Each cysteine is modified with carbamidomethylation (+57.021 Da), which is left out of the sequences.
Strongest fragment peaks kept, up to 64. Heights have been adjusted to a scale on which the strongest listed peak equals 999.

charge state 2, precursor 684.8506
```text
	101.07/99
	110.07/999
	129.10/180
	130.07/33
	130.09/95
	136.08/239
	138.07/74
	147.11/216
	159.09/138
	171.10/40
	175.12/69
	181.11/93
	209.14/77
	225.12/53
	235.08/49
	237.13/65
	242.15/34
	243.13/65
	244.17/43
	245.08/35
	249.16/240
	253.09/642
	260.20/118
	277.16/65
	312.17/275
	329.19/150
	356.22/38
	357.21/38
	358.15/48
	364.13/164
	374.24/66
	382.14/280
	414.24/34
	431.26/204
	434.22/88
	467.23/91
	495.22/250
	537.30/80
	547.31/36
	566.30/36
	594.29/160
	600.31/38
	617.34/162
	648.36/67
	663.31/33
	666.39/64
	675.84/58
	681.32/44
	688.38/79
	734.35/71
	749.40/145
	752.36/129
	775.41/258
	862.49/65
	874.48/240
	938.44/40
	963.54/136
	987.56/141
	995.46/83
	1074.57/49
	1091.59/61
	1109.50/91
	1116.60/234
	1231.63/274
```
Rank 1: HDEIVSAWGNLK [0.99]
Modified residues: none
Chemical formula: C61H93N17O19
Error: +2.4 ppm
Cleavages seen: 11 of 11
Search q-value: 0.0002
Protein: Spectrin alpha chain, non-erythrocytic 1-like (LOC116308157, A0A6P8J9G7)
Protein positions: 339-350
Observed mass: 1367.687 Da
Peak annotations:
```text
	101.07/99 = ?
	110.07/999 = immonium H
	129.10/180 = y1-H2O
	130.07/33 = ?
	130.09/95 = y1-NH3
	136.08/239 = ?
	138.07/74 = ?
	147.11/216 = y1
	159.09/138 = immonium W
	171.10/40 = ?
	175.12/69 = ?
	181.11/93 = ?
	209.14/77 = ?
	225.12/53 = int EI-H2O
	235.08/49 = b2-H2O
	237.13/65 = ?
	242.15/34 = ?
	243.13/65 = int EI
	244.17/43 = ?
	245.08/35 = int DE
	249.16/240 = ?
	253.09/642 = b2
	260.20/118 = y2
	277.16/65 = ?
	312.17/275 = ?
	329.19/150 = ?
	356.22/38 = ?
	357.21/38 = y3-NH3
	358.15/48 = int WGN
	364.13/164 = b3-H2O
	374.24/66 = y3
	382.14/280 = b3
	414.24/34 = y4-NH3
	431.26/204 = y4
	434.22/88 = ?
	467.23/91 = a4
	495.22/250 = b4
	537.30/80 = ?
	547.31/36 = ?
	566.30/36 = a5
	594.29/160 = b5
	600.31/38 = y5-NH3
	617.34/162 = y5
	648.36/67 = ?
	663.31/33 = b6-H2O
	666.39/64 = ?
	675.84/58 = precursor-H2O++
	681.32/44 = b6
	688.38/79 = y6
	734.35/71 = b7-H2O
	749.40/145 = ?
	752.36/129 = b7
	775.41/258 = y7
	862.49/65 = ?
	874.48/240 = y8
	938.44/40 = b8
	963.54/136 = ?
	987.56/141 = y9
	995.46/83 = b9
	1074.57/49 = ?
	1091.59/61 = ?
	1109.50/91 = b10
	1116.60/234 = y10
	1231.63/274 = y11
```

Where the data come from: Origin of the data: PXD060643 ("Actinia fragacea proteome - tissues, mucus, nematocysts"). Sample: Actinia fragacea. Recorded for this sample: extract: SDT buffer protein extract, trypsin digest. Cleavage enzyme: trypsin. Spectra from Q Exactive HF, fragmentation method HCD.